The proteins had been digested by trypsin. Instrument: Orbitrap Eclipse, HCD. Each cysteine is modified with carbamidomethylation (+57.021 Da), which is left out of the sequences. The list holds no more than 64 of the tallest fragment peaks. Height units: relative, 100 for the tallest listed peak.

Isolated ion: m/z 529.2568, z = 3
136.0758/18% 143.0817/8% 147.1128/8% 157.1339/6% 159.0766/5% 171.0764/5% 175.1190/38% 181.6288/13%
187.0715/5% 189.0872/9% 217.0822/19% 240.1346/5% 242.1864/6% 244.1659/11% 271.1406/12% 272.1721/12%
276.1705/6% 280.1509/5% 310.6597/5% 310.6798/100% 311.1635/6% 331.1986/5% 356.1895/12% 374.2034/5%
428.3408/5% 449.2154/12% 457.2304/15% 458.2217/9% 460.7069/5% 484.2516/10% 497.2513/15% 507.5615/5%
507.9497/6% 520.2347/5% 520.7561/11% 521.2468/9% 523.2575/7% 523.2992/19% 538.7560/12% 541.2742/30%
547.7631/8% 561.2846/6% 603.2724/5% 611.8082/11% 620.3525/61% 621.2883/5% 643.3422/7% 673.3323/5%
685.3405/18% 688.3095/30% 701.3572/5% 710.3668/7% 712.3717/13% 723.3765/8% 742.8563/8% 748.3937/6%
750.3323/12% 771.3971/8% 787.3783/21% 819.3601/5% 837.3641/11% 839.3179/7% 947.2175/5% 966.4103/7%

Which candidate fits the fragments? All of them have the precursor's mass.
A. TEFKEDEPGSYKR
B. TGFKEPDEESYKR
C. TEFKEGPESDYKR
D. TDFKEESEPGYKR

Best fit: D

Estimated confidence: secure
Marked peaks:
  175.1190 y1
  523.2992 y4
  620.3525 y5
  310.6798 y5 2+
  547.7631 y9 2+
  611.8082 y10 2+
  685.3405 y11 2+
  457.2304 y11 3+
  742.8563 y12 2+
  217.0822 b2
  621.2883 b5
  750.3323 b6
  837.3641 b7
  966.4103 b8
  538.7560 y9-H2O 2+
  603.2724 b5-H2O
  819.3601 b7-H2O
  189.0872 a2
  523.2575 p-H2O 3+
  276.1705 internal FK
  136.0758 immonium Y